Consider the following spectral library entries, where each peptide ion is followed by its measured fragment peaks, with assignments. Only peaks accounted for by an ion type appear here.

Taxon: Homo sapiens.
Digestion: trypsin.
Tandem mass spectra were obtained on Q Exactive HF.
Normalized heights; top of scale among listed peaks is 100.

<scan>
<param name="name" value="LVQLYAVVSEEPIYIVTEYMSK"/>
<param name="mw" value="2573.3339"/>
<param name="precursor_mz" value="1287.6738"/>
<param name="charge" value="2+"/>
<Mz>101.071 129.102 136.076 147.113 185.165 213.160 334.175 341.218 348.191 374.204 394.163 447.256 454.301 487.293 528.251 617.359 688.400 758.336 787.472 857.401 970.495</Mz>
<i>19 13 19 12 13 31 11 100 18 13 11 15 16 12 32 8 37 39 20 16 9</i>
<annotation>"Q immonium" "y1-H2O+" "Y immonium" "y1+" "a2+" "b2+" "internal YAV" "b3+" "internal LYA" "internal PIY" "internal TEY" "internal LYAV" "b4+" "internal PIYI" "y4+" "b5+" "b6+" "y6+" "b7+" "y7+" "y8+"</annotation>
</scan>
Confidence: 99%

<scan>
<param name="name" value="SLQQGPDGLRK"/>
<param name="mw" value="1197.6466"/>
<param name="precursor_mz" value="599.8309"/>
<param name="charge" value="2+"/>
<Mz>101.071 129.103 130.087 147.113 173.129 201.123 257.124 329.182 371.714 427.226 473.319 490.767 491.261 685.400 742.420 870.471 981.507 998.534</Mz>
<i>49 31 7 7 100 27 18 11 6 10 60 24 34 22 82 40 9 17</i>
<annotation>"Q immonium" "y1-H2O+" "y1-NH3+" "y1+" "a2+" "b2+" "internal QQ" "b3+" "y7++" "y8-NH3++" "y4+" "y9-H2O++" "y9-NH3++" "y6+" "y7+" "y8+" "y9-NH3+" "y9+"</annotation>
</scan>
Confidence: 99%